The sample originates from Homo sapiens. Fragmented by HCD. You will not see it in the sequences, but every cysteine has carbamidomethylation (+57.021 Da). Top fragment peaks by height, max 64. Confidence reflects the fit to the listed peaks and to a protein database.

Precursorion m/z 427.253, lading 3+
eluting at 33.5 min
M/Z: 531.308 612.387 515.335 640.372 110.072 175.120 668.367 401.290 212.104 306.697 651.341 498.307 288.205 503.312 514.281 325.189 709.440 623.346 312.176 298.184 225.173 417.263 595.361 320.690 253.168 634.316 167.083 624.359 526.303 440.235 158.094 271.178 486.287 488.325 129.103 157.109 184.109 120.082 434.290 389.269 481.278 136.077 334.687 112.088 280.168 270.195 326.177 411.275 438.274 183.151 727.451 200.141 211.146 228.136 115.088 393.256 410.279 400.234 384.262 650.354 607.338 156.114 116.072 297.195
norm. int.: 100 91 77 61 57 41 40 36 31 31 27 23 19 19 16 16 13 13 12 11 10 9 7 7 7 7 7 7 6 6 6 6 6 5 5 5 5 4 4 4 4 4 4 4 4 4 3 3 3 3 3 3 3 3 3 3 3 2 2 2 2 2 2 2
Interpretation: RLFNHPNILR (almost certain)
Molecular formula: C58H94N20O13
Bond coverage: 8 of 9
Protein match: Serine/threonine-protein kinase 16 (STK16, O75716)
Residues: 70-79
Organism: Homo sapiens
Residues the ladder does not order: R1-L2
Peaks accounted for: 110.072: imm(H), 112.088: imm(R-NH3), 120.082: imm(F), 157.109: y1-H2O, 158.094: y1-NH3, 175.120: y1, 184.109: int PN-CO, 200.141: int NI-CO, 212.104: int PN, 228.136: int NI, 253.168: b2-NH3, 270.195: b2, 271.178: y2-NH3, 288.205: y2, 298.184: y5-NH3(2+), 306.697: y5(2+), 325.189: int PNI, 326.177: b5-NH3(2+), 334.687: b5(2+), 384.262: y3-NH3, 389.269: a3, 400.234: b3-NH3, 401.290: y3, 417.263: b3, 438.274: int PNIL, 440.235: b7(2+), 498.307: y4-NH3, 503.312: a4, 514.281: b4-NH3, 515.335: y4, 531.308: b4, 595.361: y5-NH3, 612.387: y5, 640.372: a5, 650.354: b5-H2O, 651.341: b5-NH3, 668.367: b5